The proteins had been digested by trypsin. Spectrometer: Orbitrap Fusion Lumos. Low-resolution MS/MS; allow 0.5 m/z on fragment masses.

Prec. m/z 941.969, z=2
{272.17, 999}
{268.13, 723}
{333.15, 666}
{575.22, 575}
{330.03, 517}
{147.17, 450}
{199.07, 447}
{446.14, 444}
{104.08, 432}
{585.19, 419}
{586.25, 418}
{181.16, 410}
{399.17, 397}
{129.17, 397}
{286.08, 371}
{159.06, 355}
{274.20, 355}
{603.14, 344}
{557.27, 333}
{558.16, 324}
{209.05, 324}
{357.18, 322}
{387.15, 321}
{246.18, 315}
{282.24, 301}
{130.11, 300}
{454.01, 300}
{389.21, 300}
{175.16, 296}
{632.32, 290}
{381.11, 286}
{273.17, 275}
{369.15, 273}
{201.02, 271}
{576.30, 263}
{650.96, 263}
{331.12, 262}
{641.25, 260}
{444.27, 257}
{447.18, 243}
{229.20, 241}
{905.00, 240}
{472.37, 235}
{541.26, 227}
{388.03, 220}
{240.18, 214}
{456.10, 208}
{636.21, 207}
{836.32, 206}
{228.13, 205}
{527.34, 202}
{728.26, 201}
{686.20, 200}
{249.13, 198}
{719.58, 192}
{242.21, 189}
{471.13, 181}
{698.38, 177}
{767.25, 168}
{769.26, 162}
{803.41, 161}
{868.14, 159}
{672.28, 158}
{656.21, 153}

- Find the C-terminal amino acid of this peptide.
  Residue: lysine (K).

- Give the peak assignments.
  147.17,y1
159.06,Imm-W
201.02,a2
228.13,y2-H2O
229.20,b2 or y2-NH3
246.18,y2
330.03,b3
333.15,y3
389.21,a4
399.17,b4-H2O
446.14,y4
527.34,y5-H2O
585.19,b5-H2O
603.14,b5
632.32,y6
698.38,b6-H2O
719.58,y7
769.26,b7-H2O
803.41,y8-NH3

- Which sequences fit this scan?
  MPTSWLAEM[Oxidation]TSSVISVK
Confidence in the match: 99%
Lower-ranked matches: -

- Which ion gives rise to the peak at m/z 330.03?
  Peak m/z 330.03 -> b3: the first 3 residues (MPT), charge 1+.

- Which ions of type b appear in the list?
  b3 and b5.

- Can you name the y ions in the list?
  y1, y2, y3, y4, y6 and y7.